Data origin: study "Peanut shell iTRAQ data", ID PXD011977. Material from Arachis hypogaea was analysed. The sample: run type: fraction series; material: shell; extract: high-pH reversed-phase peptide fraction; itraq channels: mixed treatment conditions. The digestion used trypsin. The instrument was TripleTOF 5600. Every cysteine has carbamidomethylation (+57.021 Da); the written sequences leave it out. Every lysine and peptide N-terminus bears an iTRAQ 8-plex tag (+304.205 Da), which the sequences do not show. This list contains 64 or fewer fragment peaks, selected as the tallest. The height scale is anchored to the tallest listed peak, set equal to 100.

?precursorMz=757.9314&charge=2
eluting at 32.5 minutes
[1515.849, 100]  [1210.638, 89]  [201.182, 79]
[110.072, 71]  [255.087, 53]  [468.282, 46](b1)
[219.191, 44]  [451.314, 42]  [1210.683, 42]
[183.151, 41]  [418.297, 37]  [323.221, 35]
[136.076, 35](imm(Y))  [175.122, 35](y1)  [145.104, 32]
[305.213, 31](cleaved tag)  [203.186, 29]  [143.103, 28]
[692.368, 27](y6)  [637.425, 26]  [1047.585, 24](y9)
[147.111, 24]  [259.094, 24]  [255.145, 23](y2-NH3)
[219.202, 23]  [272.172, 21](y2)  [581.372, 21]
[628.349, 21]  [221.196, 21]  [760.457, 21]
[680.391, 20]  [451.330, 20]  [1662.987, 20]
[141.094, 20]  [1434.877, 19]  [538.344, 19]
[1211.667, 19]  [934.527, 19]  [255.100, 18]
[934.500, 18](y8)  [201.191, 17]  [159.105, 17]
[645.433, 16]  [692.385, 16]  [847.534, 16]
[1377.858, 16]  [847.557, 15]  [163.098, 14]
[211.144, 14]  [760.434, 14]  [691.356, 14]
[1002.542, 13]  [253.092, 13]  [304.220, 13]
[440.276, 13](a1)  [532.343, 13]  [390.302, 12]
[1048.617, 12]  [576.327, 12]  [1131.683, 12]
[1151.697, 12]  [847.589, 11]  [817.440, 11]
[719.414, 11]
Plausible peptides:
1. YILESSVFPR | 90%
PTMs: only the fixed ones; Formula: C64[13C]7H111N16[15N]O19; Theoretical neutral mass: 1513.8447 Da; Precursor mass error: +2.3 ppm; Cleavages seen: 5 of 9; Residues the ladder does not order: L3-E4, S5-F8